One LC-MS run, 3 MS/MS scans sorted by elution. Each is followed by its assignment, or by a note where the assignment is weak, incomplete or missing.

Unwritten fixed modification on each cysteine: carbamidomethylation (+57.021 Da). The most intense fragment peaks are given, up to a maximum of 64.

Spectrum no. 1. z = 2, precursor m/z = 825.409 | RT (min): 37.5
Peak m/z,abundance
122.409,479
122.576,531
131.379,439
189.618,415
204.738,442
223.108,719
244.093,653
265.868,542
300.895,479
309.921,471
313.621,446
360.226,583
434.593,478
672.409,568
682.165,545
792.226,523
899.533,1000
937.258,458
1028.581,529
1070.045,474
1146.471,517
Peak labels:
223.108  a2
360.226  y4
672.409  y7
899.533  y9
1028.581  y10
First choice: SYQDQEVQQAIAAAK (confidence 85%)
Modifications: none | Source protein: Endonuclease MutS2 (mutS2, P73625)

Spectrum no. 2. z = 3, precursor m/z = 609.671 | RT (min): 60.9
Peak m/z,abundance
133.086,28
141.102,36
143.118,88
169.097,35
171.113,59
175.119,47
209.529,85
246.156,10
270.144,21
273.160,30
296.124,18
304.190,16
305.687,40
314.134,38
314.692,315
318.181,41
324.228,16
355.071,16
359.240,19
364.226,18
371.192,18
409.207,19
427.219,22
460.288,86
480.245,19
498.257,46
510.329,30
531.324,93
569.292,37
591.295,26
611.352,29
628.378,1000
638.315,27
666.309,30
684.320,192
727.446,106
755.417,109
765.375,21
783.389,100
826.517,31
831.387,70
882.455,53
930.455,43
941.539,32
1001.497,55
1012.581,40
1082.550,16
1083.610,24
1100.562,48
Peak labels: no ion series assigned
First choice: no peptide assigned

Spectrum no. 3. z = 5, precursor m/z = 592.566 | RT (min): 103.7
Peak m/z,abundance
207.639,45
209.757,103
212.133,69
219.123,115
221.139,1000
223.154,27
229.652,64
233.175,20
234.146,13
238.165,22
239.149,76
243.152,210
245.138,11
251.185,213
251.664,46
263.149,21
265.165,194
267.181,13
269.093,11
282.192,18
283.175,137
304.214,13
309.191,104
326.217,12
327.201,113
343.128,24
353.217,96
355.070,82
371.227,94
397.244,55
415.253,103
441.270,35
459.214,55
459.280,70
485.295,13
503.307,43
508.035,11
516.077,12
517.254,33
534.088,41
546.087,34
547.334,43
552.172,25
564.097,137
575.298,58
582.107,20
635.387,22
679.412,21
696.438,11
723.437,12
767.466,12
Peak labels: no ion series assigned
First choice: unknown

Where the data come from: The specimen is from Synechocystis sp. PCC 6803 substr. GT-I. Digestion: trypsin. Fragmentation by HCD; spectra measured on Q Exactive HF.